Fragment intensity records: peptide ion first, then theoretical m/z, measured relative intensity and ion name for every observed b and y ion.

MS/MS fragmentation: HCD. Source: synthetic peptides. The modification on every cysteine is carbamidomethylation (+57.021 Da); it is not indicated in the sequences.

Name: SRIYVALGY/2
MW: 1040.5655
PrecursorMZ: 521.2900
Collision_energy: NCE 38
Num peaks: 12
182.081 969 y1
239.103 549 y2
244.140 70 b2
345.700 20 b6²⁺
352.187 20 y3
357.224 30 b3
520.288 150 b4
619.356 310 b5
685.356 130 y6
690.393 999 b6
803.477 250 b7
860.499 260 b8

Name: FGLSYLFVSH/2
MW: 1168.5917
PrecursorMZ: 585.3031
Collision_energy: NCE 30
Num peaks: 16
156.077 490 y1
205.097 949 b2
243.109 949 y2
318.181 250 b3
342.177 470 y3
405.213 130 b4
426.716 20 y7²⁺
483.258 60 y8²⁺
489.246 669 y4
568.277 40 b5
602.330 599 y5
681.361 50 b6
765.393 549 y6
852.425 999 y7
965.509 160 y8
1022.531 340 y9

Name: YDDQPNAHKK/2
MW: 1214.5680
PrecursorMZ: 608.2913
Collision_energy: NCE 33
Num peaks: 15
147.113 90 y1
275.208 120 y2
279.098 320 b2
394.124 250 b3
412.267 100 y3
469.246 100 y8²⁺
483.304 70 y4
522.183 60 b4
526.760 70 y9²⁺
597.347 70 y5
694.399 999 y6
822.458 60 y7
937.485 180 y8
1052.512 190 y9
1069.470 30 b9

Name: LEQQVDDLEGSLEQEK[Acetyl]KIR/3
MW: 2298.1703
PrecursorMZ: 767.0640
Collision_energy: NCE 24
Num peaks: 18
175.119 20 y1
243.134 280 b2
371.193 100 b3
499.251 70 b4
586.404 20 y4
586.835 10 y9²⁺
598.320 60 b5
615.346 110 y10²⁺
679.867 100 y11²⁺
736.409 130 y12²⁺
793.923 170 y13²⁺
851.436 999 y14²⁺
900.971 779 y15²⁺
965.000 579 y16²⁺
1029.029 490 y17²⁺
1093.550 100 y18²⁺
1229.685 60 y10
1358.727 20 y11

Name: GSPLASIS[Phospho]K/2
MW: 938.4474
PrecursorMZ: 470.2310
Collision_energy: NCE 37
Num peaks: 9
145.061 929 b2
147.113 999 y1
242.114 190 b3
314.111 170 y2
355.198 90 b4
426.235 160 b5
514.227 160 y4
585.264 250 y5
795.401 120 y7

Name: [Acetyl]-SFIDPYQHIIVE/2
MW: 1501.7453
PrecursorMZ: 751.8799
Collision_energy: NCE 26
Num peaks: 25
148.060 310 y1
247.129 999 y2
277.118 170 b2
360.213 30 y3
390.202 370 b3
499.769 100 y8²⁺
505.229 110 b4
515.735 40 b8²⁺
557.282 20 y9²⁺
572.277 70 b9²⁺
602.282 10 b5
610.356 50 y5
613.824 30 y10²⁺
628.819 80 b10²⁺
678.353 10 b11²⁺
687.359 10 y11²⁺
738.414 20 y6
901.478 20 y7
998.531 350 y8
1030.463 100 b8
1113.557 270 y9
1143.547 470 b9
1226.642 40 y10
1256.631 809 b10
1355.699 90 b11

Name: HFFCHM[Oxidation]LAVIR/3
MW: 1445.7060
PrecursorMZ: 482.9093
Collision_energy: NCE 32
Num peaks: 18
175.119 548 y1
285.135 490 b2
288.203 118 y2
365.150 842 b5²⁺
387.271 333 y3
428.247 176 y7²⁺
432.203 59 b3
438.668 353 b6²⁺
458.309 920 y4
495.210 59 b7²⁺
508.262 157 y8²⁺
530.728 137 b8²⁺
571.393 999 y5
581.797 137 y9²⁺
592.234 392 b4
718.428 215 y6
729.293 176 b5
855.487 59 y7